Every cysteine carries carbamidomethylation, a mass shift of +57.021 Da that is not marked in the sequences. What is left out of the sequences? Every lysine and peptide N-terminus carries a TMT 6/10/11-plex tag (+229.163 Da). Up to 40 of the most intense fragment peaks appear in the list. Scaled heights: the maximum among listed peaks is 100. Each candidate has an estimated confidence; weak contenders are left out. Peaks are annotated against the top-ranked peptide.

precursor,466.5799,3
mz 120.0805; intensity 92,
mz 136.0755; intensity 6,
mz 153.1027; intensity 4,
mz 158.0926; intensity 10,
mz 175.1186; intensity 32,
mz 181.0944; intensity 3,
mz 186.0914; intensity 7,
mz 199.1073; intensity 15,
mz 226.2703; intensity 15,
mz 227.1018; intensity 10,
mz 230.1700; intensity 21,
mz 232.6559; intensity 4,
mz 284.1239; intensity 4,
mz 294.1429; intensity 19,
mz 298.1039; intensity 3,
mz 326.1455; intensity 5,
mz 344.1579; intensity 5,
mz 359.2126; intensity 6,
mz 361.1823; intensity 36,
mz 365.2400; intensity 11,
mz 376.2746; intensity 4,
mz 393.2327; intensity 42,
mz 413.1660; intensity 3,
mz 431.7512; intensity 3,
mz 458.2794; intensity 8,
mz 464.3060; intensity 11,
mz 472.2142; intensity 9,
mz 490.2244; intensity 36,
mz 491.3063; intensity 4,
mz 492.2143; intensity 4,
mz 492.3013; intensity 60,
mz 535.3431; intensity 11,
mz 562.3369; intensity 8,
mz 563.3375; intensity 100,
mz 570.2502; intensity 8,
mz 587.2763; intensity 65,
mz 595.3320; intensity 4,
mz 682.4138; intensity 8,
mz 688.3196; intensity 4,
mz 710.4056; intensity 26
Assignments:
mz,ion
120.0805,imm F
136.0755,imm Y
158.0926,y1-17
175.1186,y1
181.0944,y3^2
199.1073,internal TP
227.1018,internal PE
230.1700,cleaved tag
284.1239,internal PEG
294.1429,y5^2
344.1579,y3-17
361.1823,y3
365.2400,a1
393.2327,b1
413.1660,internal PEGE
464.3060,a2
472.2142,y4-18
490.2244,y4
492.3013,b2
535.3431,a3
563.3375,b3
570.2502,y5-17
587.2763,y5
682.4138,a4
688.3196,y6
710.4056,b4
Ranking:
1. YVAFTPEGER (prob. 99%)
Modifications: only the fixed ones; Theoretical neutral mass: 1396.7190 Da; Backbone bonds with an ion: 8 of 9; Source protein: Endoplasmic reticulum chaperone BiP (HSPA5, P11021); Location: 65-74; Measured neutral mass: 1396.718 Da; Specificity: one end was not made by the enzyme; Residues whose order the peaks leave open: G8-E9

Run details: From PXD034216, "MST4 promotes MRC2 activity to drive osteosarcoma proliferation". The material is from Homo sapiens. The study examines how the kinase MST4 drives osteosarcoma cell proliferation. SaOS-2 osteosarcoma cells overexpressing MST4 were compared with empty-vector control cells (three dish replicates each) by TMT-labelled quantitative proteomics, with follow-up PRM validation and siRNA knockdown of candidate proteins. Sample conditions: strain: SaOS-2; material: osteosarcoma cells; tmt mix: MST4 overexpression and empty vector control, three replicates each. Protease for the digest: trypsin. Instrument used: Orbitrap Fusion. Fragmentation used: HCD.